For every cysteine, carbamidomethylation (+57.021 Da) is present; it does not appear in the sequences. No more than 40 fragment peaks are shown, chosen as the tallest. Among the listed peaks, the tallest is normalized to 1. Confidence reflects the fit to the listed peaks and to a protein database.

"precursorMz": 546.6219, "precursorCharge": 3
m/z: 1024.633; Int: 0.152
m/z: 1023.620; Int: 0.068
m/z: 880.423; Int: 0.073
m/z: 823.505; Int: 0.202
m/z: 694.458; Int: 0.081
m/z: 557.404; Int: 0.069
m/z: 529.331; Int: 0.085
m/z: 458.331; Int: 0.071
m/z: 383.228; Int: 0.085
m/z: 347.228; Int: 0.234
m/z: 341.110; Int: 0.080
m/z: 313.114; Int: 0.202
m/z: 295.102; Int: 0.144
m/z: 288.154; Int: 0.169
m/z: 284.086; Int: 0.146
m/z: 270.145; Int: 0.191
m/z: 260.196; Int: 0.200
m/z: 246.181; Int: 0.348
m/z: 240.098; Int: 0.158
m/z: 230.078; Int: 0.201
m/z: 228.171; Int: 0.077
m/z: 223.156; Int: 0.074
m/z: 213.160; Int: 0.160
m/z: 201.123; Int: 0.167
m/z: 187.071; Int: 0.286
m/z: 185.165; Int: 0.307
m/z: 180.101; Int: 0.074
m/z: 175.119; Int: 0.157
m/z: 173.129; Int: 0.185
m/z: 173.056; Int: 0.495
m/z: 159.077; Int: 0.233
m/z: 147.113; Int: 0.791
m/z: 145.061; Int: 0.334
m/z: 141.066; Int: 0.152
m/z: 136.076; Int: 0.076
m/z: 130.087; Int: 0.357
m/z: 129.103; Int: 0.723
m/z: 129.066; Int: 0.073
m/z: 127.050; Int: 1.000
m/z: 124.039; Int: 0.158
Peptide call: GDGEQQTVEHVLVVK (prob. 99%)
Modifications: none | Chemical formula: C70H116N20O25 | Monoisotopic mass: 1636.8420 Da | Mass error: +1.1 ppm | Intensity explained: 46% | Backbone bonds with an ion: 10 of 14 | Neutral mass: 1636.844 Da
Fragment matches: 147.11 y(1), 246.18 y(2), 173.13 y(3)^2, 458.33 y(4), 557.40 y(5), 694.46 y(6), 823.51 y(7), 1023.62 y(9), 173.06 b(2), 230.08 b(3), 129.10 y(1)-18, 130.09 y(1)-17, 228.17 y(2)-18, 341.11 b(4)-18, 145.06 a(2)

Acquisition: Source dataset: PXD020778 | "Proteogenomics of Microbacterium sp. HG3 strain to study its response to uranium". Sample: Microbacterium sp. Sample details: strain: HG3. The proteins were cleaved with trypsin. Instrument: Q Exactive HF.